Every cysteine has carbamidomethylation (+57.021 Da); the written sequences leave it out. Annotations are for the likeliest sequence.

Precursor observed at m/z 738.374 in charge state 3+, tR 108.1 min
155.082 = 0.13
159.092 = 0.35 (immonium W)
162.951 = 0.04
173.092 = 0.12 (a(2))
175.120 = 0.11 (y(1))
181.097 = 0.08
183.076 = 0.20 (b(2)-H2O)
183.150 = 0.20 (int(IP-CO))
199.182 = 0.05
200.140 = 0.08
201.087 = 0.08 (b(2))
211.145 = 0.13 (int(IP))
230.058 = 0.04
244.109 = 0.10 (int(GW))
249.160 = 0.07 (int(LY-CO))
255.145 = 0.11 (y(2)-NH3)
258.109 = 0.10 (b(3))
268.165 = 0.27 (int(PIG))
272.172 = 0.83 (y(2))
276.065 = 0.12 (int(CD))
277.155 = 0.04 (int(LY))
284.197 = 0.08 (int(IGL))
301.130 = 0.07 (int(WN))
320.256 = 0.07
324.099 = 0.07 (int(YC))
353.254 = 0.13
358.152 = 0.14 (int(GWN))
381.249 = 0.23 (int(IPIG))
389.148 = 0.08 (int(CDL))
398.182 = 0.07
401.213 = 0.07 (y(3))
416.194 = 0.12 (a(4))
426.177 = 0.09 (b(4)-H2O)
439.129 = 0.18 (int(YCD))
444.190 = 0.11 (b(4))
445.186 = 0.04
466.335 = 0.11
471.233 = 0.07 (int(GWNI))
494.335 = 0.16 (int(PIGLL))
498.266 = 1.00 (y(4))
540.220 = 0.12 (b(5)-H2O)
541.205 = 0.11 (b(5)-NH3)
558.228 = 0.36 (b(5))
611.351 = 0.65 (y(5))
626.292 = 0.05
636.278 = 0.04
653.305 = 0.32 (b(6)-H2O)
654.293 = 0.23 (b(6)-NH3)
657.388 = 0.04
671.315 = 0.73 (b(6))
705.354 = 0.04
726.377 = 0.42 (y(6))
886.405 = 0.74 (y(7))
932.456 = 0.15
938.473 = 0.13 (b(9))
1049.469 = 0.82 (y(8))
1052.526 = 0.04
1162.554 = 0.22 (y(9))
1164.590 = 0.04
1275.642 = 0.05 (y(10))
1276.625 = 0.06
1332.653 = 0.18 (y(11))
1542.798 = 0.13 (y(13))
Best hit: [Acetyl]-SAGWNIPIGLLYCDLPEPR - good
Elemental formula: C101H153N25O29S
Explained intensity: 89%
Bond coverage: 16 of 18
Source protein: Serotransferrin (TF, P02787)
Protein positions: 144-162
Species: Homo sapiens
Precursor neutral mass: 2212.100 Da
Stretches of unproven order: S1-A2, P7-I8

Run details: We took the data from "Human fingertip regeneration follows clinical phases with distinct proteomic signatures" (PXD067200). This sample is of Homo sapiens origin. Conditions of this sample: material: wound fluid; clinical group: fingertip amputation wound; treatment: silicone finger cap. Proteins were digested with trypsin. Acquisition was done on Q Exactive HF.